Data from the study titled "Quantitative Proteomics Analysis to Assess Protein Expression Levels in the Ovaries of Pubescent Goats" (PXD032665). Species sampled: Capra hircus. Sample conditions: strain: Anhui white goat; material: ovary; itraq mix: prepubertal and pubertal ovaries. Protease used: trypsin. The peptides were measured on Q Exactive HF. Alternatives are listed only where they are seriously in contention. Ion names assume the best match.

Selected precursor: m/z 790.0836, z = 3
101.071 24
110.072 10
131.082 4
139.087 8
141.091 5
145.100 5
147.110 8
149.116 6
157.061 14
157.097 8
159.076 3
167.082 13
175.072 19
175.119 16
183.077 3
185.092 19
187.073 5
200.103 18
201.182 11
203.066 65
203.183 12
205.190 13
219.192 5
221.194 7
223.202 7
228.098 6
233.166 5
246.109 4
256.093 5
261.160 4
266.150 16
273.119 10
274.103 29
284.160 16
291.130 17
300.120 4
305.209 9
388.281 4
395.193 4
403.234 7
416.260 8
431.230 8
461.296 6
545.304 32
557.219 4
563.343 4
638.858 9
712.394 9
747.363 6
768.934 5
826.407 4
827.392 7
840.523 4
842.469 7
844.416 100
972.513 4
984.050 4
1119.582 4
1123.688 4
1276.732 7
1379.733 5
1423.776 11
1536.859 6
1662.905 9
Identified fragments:
101.071	immonium Q
157.097	internal PS-CO
159.076	internal DA-CO
167.082	internal PS-H2O
175.072	a2
175.119	y1
185.092	internal PS
187.073	internal DA
200.103	internal AQ
203.066	b2
233.166	internal FL-CO
246.109	a3
256.093	b3-H2O
261.160	internal FL
266.150	internal PSV-H2O
274.103	b3
284.160	internal PSV
300.120	internal PSD
416.260	y3
431.230	internal PSVF
545.304	y4
557.219	internal PSDEQ
638.858	y8++
712.394	y9++
747.363	y6
768.934	y10++
826.407	y7-H2O
827.392	y7-NH3
840.523	internal FLFK[+304.2054]
842.469	y11++
844.416	y7
984.050	y14++
1276.732	y8
1423.776	y9
1536.859	y10
Top candidate: SDAQPSVFLFK[+304.2054]PSDEQLR (confident, 99%)
Theoretical neutral mass: 2367.2377 Da
Mass error: -3.7 ppm
Bonds covered: 12 of 17
From protein: Ig-like domain-containing protein (A0A8C2NQS3)
Taxon: Capra hircus